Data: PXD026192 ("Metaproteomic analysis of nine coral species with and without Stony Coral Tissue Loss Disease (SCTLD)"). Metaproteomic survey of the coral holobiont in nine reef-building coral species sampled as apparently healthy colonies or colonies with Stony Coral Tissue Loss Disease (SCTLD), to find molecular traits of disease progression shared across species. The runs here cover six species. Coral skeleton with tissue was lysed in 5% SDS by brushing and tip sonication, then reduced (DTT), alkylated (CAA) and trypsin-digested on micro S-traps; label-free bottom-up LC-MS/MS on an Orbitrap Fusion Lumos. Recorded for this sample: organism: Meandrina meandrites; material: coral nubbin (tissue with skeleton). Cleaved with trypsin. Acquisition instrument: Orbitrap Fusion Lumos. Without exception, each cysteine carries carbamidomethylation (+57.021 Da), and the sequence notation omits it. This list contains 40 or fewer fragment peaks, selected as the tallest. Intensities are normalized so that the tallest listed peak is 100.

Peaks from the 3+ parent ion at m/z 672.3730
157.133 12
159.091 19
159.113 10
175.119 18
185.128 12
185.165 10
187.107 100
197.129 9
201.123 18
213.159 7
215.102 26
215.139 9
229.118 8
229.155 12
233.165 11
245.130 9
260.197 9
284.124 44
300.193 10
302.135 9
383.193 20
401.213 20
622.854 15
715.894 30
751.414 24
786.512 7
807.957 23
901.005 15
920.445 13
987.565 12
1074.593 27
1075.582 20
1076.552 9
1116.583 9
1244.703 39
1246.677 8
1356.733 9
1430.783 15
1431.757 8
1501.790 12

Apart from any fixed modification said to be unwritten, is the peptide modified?
No modification to report.

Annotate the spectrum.
187.107: a2+, 284.124: b3-H2O+, 1244.703: y11+, 715.894: y12++, 1074.593: y9+, 215.102: b2+, 751.414: y13++, 807.957: y14++, 383.193: b4-H2O+, 159.091: imm W, 201.123: int(LS), 1430.783: y12+, 901.005: y16++, 622.854: y11++, 987.565: y8+, 157.133: int(IA-CO), 185.128: int(IA), 300.193: int(SVI), 185.165: int(VI-CO), 302.135: b3+, 260.197: y2+, 245.130: int(MI), 213.159: int(VI)

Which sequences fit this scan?
DVSVIAWGLSLERPTMIK
Confidence in the match: 99%

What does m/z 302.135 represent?
Peak at m/z 302.135, assigned b3+: the first 3 residues (DVS), charge 1+.

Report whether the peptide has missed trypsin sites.
None present.